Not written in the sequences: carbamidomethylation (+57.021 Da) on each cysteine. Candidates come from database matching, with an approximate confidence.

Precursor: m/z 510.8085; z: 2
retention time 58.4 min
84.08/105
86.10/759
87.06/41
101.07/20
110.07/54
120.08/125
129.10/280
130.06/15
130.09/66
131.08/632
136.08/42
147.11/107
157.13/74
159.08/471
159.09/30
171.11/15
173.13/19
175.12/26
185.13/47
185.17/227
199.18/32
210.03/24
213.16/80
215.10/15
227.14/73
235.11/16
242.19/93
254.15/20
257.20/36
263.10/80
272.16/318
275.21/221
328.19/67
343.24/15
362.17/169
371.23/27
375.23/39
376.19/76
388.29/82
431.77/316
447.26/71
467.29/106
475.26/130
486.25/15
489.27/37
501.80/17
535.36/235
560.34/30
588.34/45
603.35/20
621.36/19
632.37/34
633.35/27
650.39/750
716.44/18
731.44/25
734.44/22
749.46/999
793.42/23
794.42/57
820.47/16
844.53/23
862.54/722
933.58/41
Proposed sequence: SALVDFLKK
Assignment confidence: 99%
Other contenders: none found
PTMs: none; Precursor mass error: +0.9 ppm; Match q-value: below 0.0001; Organism: Toxoplasma gondii; Observed mass: 1019.602 Da
Peak annotations:
ion	m/z
imm K-17	84.08
imm L/I	86.10
imm F	120.08
y1-18	129.10
y1-17	130.09
a2	131.08
y1	147.11
internal AL-28	157.13
b2	159.08
internal AL	185.13
internal LV-28	185.17
internal LV	213.16
internal VD	215.10
internal DF-28	235.11
internal LK	242.19
b3-18	254.15
y2-18	257.20
internal DF	263.10
b3	272.16
y2	275.21
internal LVD	328.19
a4	343.24
internal VDF	362.17
b4	371.23
y6^2	375.23
internal DFL	376.19
y3	388.29
y7^2	431.77
y8^2	467.29
internal LVDF	475.26
b5	486.25
prec-18^2	501.80
y4	535.36
y5-18	632.37
y5	650.39
y6-18	731.44
y6	749.46
y7-18	844.53
y7	862.54
y8	933.58

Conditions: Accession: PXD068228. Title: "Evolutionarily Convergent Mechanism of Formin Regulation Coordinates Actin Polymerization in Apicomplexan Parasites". Species: Toxoplasma gondii ME49. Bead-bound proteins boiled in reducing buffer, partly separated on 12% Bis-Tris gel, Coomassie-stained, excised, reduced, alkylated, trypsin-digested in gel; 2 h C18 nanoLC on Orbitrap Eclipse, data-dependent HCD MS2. Sample details: strain: ME49; extract: in-gel tryptic digest. For digestion, trypsin was used. Data were collected on Orbitrap Eclipse.